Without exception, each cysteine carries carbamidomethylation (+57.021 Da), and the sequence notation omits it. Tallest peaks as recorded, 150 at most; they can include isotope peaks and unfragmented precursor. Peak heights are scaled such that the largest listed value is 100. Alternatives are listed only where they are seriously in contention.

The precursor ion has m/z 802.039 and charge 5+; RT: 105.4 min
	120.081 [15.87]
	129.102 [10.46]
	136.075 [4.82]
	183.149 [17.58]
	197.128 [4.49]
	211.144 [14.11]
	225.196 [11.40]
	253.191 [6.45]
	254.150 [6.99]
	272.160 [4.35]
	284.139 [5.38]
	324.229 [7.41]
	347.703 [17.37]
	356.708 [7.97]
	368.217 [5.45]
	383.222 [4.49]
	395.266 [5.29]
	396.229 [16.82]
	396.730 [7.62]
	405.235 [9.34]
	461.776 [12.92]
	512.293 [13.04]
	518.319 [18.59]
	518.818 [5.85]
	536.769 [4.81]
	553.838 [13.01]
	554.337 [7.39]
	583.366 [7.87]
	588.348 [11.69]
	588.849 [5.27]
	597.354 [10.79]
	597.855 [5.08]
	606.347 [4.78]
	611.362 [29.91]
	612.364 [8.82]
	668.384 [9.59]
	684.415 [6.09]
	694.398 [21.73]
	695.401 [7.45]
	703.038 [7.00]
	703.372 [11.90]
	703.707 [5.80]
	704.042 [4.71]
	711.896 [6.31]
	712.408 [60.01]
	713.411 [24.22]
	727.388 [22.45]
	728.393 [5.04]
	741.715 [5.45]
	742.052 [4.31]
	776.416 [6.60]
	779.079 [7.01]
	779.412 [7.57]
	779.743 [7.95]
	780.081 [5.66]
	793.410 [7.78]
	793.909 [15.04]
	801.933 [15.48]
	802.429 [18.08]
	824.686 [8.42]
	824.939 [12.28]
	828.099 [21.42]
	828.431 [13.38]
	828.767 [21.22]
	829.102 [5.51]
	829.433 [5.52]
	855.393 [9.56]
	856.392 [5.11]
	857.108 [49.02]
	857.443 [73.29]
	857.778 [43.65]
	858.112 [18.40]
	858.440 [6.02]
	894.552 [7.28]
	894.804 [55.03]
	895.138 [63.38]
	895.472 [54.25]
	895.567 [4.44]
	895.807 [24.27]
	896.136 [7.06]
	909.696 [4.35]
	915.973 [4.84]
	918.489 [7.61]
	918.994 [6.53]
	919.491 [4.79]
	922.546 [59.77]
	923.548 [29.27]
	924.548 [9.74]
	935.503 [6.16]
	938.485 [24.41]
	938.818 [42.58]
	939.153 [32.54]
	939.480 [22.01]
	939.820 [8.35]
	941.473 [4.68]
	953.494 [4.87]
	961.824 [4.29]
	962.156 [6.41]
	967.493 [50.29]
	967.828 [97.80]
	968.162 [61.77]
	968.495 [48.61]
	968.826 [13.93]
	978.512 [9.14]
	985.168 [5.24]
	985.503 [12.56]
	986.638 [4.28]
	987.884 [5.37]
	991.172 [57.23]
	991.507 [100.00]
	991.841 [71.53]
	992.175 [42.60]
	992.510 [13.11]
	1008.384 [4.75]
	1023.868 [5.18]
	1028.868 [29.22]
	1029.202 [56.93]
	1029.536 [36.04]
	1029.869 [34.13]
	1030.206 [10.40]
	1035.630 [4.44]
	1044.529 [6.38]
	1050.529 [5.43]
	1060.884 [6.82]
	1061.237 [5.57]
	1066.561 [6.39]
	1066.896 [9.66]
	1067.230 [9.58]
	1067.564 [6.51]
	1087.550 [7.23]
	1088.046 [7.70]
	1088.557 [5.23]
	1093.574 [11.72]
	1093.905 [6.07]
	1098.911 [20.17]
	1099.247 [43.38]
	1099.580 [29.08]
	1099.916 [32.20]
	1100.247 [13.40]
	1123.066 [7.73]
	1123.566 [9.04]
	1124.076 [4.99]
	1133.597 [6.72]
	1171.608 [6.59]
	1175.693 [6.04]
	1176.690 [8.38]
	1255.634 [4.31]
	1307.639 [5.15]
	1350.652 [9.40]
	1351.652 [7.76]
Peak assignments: {"727.388": "y6", "711.896": "y12++", "776.416": "y13++", "918.489": "y16++", "703.038": "y18+++", "779.079": "y20+++", "828.099": "y21+++", "857.108": "y22+++", "894.804": "y23+++", "938.485": "y24+++", "967.493": "y25+++", "991.172": "y26+++", "1028.868": "y27+++", "1066.561": "y28+++", "1098.911": "y29+++", "512.293": "b5", "611.362": "b6", "712.408": "b7", "356.708": "b7++", "405.235": "b8++", "922.546": "b9", "461.776": "b9++", "1035.630": "b10", "518.319": "b10++", "553.838": "b11++", "597.354": "b12++", "1171.608": "b22++", "120.081": "b2-NH3++", "694.398": "b7-H2O", "347.703": "b7-H2O++", "396.229": "b8-H2O++", "1175.693": "b12-H2O", "588.348": "b12-H2O++", "583.366": "a6", "684.415": "a7", "894.552": "a9", "183.149": "int PL-CO", "211.144": "int PL", "254.150": "int AVT-H2O", "272.160": "int AVT", "284.139": "int PW", "324.229": "int PLL", "395.266": "int PLLA", "396.730": "b8-H2O++ 13C", "518.818": "b10++ 13C", "554.337": "b11++ 13C", "588.849": "b12-H2O++ 13C", "597.855": "b12++ 13C", "612.364": "b6 13C", "695.401": "b7-H2O 13C", "703.372": "y18+++ 13C", "703.707": "y18+++ 13C2", "704.042": "y18+++ 13C3", "713.411": "b7 13C", "728.393": "y6 13C", "779.412": "y20+++ 13C", "779.743": "y20+++ 13C2", "780.081": "y20+++ 13C3", "828.431": "y21+++ 13C", "828.767": "y21+++ 13C2", "829.102": "y21+++ 13C3", "857.443": "y22+++ 13C", "857.778": "y22+++ 13C2", "858.112": "y22+++ 13C3", "895.138": "y23+++ 13C", "895.472": "y23+++ 13C2", "895.807": "y23+++ 13C3", "918.994": "y16++ 13C", "919.491": "y16++ 13C2", "923.548": "b9 13C", "924.548": "b9 13C2", "938.818": "y24+++ 13C", "939.153": "y24+++ 13C2", "939.480": "y24+++ 13C3", "967.828": "y25+++ 13C", "968.162": "y25+++ 13C2", "968.495": "y25+++ 13C3", "991.507": "y26+++ 13C", "991.841": "y26+++ 13C2", "992.175": "y26+++ 13C3", "1029.202": "y27+++ 13C", "1029.536": "y27+++ 13C2", "1029.869": "y27+++ 13C3", "1066.896": "y28+++ 13C", "1067.230": "y28+++ 13C2", "1067.564": "y28+++ 13C3", "1099.247": "y29+++ 13C", "1099.580": "y29+++ 13C2", "1099.916": "y29+++ 13C3", "1176.690": "b12-H2O 13C"}
Shortlist:
1. RVQGAVTPLLASMISFIDRDGNLELLTRPDTPPWAR	fairly high, 90%
Formula: C178H289N51O52S | Calculated mass: 4005.1258 Da | Backbone bonds with an ion: 18 of 35 | Protein's organism: Homo sapiens

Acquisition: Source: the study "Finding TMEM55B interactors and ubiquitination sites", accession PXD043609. Sample from Homo sapiens. Sample details: strain: U2OS; material: cells; genotype: overexpression of TMEM55B-GFP; extract: GFP immunoprecipitation, gel bands. Protein cleavage by trypsin. MS instrument: Orbitrap Fusion Lumos | fragmentation: HCD.